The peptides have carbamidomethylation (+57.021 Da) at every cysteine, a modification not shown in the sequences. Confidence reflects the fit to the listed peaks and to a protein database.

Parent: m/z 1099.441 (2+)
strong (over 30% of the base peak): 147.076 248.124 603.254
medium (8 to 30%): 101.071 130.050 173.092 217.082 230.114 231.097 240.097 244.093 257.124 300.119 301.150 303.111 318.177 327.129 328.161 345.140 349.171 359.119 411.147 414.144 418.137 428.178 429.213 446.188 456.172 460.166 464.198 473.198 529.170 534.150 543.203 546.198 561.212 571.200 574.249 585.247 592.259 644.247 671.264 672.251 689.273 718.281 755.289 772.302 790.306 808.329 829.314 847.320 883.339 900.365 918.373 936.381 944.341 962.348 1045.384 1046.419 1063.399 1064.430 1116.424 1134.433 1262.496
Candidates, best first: unknown
Precursor neutral mass: 2196.867 Da

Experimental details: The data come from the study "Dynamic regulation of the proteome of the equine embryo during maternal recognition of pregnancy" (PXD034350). Sample organism: Equus caballus. Experimental condition: material: embryo (conceptus). The protease used was trypsin. Instrument: Q Exactive HF, HCD.